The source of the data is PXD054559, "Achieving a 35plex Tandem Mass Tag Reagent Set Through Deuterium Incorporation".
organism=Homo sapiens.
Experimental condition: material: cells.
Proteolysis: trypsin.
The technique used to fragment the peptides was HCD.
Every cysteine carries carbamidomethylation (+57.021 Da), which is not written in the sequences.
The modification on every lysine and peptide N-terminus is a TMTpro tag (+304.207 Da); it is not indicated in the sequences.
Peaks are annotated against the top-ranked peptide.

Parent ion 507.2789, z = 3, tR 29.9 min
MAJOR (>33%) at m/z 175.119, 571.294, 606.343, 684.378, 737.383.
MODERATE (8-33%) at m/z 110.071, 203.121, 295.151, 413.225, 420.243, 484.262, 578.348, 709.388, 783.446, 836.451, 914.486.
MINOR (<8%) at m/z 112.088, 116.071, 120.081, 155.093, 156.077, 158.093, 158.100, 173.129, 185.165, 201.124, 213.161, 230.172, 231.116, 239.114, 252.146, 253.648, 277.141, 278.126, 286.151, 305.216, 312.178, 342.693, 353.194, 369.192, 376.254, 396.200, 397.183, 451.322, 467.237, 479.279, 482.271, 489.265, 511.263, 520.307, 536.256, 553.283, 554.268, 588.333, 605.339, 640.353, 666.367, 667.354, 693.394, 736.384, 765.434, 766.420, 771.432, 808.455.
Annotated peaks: 110.071: imm. H; 112.088: imm. R-NH3; 158.093: y1-NH3; 173.129: internal LS-CO; 175.119: y1; 185.165: internal VL-CO; 201.124: internal LS; 203.121: internal VM-CO; 213.161: internal VL; 231.116: internal VM; 239.114: internal TH; 286.151: y5^2; 295.151: y2-NH3; 305.216: whole tag; 312.178: y2; 342.693: y6^2; 396.200: y3-NH3; 397.183: internal SATH; 413.225: y3; 420.243: b1; 467.237: y4-NH3; 479.279: a2; 484.262: y4; 489.265: b2-H2O; 553.283: y5-H2O; 554.268: y5-NH3; 571.294: y5; 578.348: a3; 588.333: b3-H2O; 606.343: b3; 666.367: y6-H2O; 667.354: y6-NH3; 684.378: y6; 709.388: a4; 737.383: b4; 765.434: y7-H2O; 766.420: y7-NH3; 783.446: y7; 808.455: a5; 836.451: b5; 914.486: y8
First choice: DSVMVLSATHR
Conf.: 99%
Elemental formula: C58[13C]7H111N17[15N]2O20S
Monoisotopic mass: 1518.8149 Da
Explained intensity: 93%
Protein's organism: Homo sapiens
Measured neutral mass: 1518.815 Da
Order taken from the database: S2-V3